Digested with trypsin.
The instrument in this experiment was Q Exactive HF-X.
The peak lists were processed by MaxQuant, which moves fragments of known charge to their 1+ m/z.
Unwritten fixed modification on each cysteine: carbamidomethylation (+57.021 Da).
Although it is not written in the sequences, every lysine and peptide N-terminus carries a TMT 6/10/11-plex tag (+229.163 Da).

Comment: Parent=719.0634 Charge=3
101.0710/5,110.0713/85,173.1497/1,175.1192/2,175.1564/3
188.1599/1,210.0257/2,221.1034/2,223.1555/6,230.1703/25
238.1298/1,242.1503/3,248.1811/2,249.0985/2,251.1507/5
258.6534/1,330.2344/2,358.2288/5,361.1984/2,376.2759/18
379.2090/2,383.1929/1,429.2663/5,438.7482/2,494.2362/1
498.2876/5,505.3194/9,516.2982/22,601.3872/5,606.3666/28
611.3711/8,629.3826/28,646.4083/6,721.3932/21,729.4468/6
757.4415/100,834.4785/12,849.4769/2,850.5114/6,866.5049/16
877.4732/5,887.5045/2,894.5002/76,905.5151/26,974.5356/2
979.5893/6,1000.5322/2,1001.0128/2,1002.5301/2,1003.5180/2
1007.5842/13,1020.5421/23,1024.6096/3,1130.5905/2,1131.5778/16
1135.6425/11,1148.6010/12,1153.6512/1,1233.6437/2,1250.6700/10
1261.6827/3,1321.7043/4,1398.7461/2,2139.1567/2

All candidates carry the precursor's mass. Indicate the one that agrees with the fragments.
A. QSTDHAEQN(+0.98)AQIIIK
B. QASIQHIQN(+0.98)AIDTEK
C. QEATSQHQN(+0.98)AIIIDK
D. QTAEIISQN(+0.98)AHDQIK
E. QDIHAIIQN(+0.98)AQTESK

Answer: B, QASIQHIQN(+0.98)AIDTEK. A count of matched b and y ions gives 2 for A, 21 for B, 2 for C, 2 for D and 2 for E.

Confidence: secure
Annotation: 101.0710 (immonium Q), 110.0713 (immonium H), 223.1555 (HI-CO internal), 230.1703 (cleaved tag), 242.1503 (IQ internal), 251.1507 (HI internal), 330.2344 (a1), 358.2288 (b1), 361.1984 (y4 2+), 376.2759 (y1), 379.2090 (IQH internal), 429.2663 (b2), 438.7482 (b6-H2O 2+), 494.2362 (HIQN(+0.98) internal), 498.2876 (b3-H2O), 505.3194 (y2), 516.2982 (b3), 601.3872 (a4), 606.3666 (y3), 611.3711 (b4-H2O), 629.3826 (b4), 721.3932 (y4), 729.4468 (a5), 757.4415 (b5), 834.4785 (y5), 866.5049 (a6), 877.4732 (b6-NH3), 887.5045 (y6-H2O), 894.5002 (b6), 905.5151 (y6), 979.5893 (a7), 1002.5301 (y7-H2O), 1003.5180 (y7-NH3), 1007.5842 (b7), 1020.5421 (y7), 1130.5905 (y8-H2O), 1131.5778 (y8-NH3), 1135.6425 (b8), 1148.6010 (y8), 1233.6437 (b9-NH3), 1250.6700 (b9), 1261.6827 (y9), 1321.7043 (b10), 1398.7461 (y10)